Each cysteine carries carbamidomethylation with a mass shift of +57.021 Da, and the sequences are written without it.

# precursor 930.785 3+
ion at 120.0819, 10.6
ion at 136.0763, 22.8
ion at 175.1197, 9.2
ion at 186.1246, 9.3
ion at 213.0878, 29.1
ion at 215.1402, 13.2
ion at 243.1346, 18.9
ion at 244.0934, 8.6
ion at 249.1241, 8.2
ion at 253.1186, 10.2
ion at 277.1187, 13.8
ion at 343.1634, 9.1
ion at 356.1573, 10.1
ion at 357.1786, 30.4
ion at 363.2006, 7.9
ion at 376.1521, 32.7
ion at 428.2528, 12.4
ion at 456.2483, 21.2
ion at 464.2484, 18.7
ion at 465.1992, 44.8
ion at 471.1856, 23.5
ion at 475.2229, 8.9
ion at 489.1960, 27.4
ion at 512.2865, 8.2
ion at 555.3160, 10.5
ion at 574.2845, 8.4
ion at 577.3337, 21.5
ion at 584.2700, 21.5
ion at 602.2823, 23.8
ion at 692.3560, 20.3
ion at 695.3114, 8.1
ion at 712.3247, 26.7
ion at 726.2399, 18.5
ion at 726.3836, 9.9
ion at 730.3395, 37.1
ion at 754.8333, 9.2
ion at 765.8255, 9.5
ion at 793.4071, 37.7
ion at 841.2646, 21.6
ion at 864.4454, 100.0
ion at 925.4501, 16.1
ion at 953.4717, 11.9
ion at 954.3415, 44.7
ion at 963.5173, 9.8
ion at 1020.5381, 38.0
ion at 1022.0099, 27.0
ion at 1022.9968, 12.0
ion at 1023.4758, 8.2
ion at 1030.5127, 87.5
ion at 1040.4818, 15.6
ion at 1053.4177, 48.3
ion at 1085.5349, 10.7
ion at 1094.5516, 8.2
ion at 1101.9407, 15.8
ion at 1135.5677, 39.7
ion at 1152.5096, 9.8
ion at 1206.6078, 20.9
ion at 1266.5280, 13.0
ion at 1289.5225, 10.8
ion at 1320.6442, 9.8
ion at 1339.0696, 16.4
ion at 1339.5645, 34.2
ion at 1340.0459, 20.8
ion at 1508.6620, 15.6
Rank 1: SGTQDIQPGPLFNNNADGVATDITSTR isolated at M+1 (0.90)
Mods: none
Elemental formula: C116H185N35O45
Monoisotopic mass: 2788.3264 Da
Intensity explained: 53%
Bond coverage: 17 of 26
From protein: Zinc finger CCCH-type antiviral protein 1 (ZC3HAV1, Q7Z2W4)
Residues: 417-443
Taxon: Homo sapiens
Order not fixed by the main ion series: S1-D5, P8-G9, P10-L11, F12-N14, S25-T26
Annotation:
* 864.4454 = y8
* 1030.5127 = y20 2+
* 1135.5677 = y11
* 1020.5381 = y10
* 793.4071 = y7
* 730.3395 = b7
* 357.1786 = int(QDI)
* 489.1960 = b5
* 712.3247 = b7-H2O
* 602.2823 = b6
* 471.1856 = b5-H2O
* 577.3337 = y5
* 584.2700 = b6-H2O
* 1206.6078 = y12
* 692.3560 = y6
* 464.2484 = y4
* 215.1402 = int(IT)
* 953.4717 = y18 2+
* 1085.5349 = y21-H2O 2+
* 120.0819 = imm F
* 356.1573 = b4-H2O
* 963.5173 = y9
* 1320.6442 = y13
* 175.1197 = y1
* 343.1634 = int(ADGV)
* 244.0934 = int(QD)
* 574.2845 = a6
* 512.2865 = int(PGPLF)
* 1094.5516 = b11
* 363.2006 = y3

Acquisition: The specimen is from Homo sapiens. Proteins were proteolysed with trypsin. The spectra were recorded with HCD fragmentation.